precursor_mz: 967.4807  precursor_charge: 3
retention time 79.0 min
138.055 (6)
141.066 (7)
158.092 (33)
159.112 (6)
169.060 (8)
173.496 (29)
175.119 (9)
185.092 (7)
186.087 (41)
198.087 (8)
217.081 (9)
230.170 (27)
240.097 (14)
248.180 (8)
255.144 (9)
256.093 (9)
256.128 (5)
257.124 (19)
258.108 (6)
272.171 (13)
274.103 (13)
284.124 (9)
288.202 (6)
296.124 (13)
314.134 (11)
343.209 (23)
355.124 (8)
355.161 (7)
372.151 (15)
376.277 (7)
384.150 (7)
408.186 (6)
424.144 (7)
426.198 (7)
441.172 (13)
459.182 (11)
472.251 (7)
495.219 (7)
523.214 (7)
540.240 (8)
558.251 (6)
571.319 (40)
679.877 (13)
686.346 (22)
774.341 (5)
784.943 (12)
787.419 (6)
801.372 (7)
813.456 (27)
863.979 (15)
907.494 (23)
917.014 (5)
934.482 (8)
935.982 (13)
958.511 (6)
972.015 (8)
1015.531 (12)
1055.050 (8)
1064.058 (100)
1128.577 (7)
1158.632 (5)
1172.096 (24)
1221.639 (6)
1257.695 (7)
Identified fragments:
158.09 → a(2)
169.06 → b(2)-NH3
175.12 → y(1)
185.09 → int. PS
186.09 → b(2)
217.08 → int. SE
230.17 → intact tag
240.10 → b(3)-NH3
255.14 → y(2)-NH3
256.09 → int. ADS-H2O
256.13 → int. TGP
257.12 → b(3)
258.11 → int. AAD
272.17 → y(2)
274.10 → int. ADS
296.12 → int. SEP-H2O
314.13 → int. SEP
343.21 → y(3)
355.12 → b(4)-NH3
372.15 → b(4)
441.17 → b(5)-H2O
459.18 → b(5)
472.25 → y(4)
540.24 → b(6)-H2O
558.25 → b(6)
571.32 → y(5)
679.88 → y(10)++
686.35 → y(6)
784.94 → y(12)++
801.37 → y(7)
813.46 → y(13)++
863.98 → y(14)++
907.49 → y(15)++
972.02 → y(16)++
1015.53 → y(17)++
1055.05 → y(18)-H2O++
1064.06 → y(18)++
1128.58 → y(19)++
1158.63 → y(8)
1172.10 → y(20)++
1221.64 → y(21)++
1257.70 → y(9)
Peptide matches:
* NAADSVSEPSESTGPITVK[TMT6plex]DDVEAPR: confident, 99%
Modified residues: a TMT 6/10/11-plex tag on K19; Molecular formula: C118[13C]4H199N32[15N]O48; Theoretical neutral mass: 2899.4250 Da; Mass error: -1.6 ppm; Intensity explained: 79%; Bond coverage: 23 of 25; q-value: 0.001; Observed mass: 2899.420 Da; Order not fixed by the main ion series: N1-A2, P15-I16

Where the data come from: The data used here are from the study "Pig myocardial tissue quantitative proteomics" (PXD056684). The sample originates from Sus scrofa domesticus. The sample: strain: Large White; material: myocardial tissue. Proteolysis was carried out with trypsin. Fragmentation was carried out by HCD, with Orbitrap Fusion as the instrument.